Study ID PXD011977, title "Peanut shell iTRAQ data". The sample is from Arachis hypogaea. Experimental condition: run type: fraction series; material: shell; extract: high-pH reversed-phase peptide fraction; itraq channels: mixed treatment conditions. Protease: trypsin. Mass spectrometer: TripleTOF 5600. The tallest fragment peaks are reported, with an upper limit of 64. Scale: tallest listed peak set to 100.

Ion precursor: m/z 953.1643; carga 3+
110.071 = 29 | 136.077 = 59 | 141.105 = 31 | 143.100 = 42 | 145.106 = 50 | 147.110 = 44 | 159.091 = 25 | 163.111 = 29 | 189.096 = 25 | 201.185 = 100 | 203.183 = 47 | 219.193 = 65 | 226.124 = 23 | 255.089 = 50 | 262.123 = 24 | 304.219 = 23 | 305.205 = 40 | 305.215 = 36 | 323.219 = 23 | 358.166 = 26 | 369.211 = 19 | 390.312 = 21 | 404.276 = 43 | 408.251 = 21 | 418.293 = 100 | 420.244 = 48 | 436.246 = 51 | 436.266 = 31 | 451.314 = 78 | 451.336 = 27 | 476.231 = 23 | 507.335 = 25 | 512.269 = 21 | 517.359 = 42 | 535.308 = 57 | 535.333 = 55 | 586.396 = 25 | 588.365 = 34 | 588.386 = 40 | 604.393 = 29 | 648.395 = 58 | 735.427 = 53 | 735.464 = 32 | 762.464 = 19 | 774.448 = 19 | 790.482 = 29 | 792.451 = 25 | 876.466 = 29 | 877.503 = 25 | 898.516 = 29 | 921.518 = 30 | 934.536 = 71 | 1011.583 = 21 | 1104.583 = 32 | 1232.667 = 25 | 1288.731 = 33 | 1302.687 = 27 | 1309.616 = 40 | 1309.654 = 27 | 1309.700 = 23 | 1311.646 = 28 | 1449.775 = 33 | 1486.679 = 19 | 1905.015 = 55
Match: [iTRAQ8plex]-MVLSGEGSDEIFGGYLYFHK[iTRAQ8plex]
Match confidence: 0.99
Modified residues: an iTRAQ 8-plex tag on the N-terminus and an iTRAQ 8-plex tag on K20
Calculated monoisotopic mass: 2856.4618 Da
Mass error: +3.3 ppm
Matched intensity: 27%
Bonds covered: 11 of 19
Observed mass: 2856.471 Da
Residues whose order the peaks leave open: G7-E10, I11-Y15, Y17-F18
Fragment assignments:
mz,ion
110.071,immonium H
136.077,immonium Y
408.251,a1
436.246,b1
451.314,y1
507.335,a2
535.308,b2
588.386,y2
648.395,b3
735.427,b4
774.448,b5-H2O
792.451,b5
898.516,y4
921.518,b6
1011.583,y5
1309.616,b10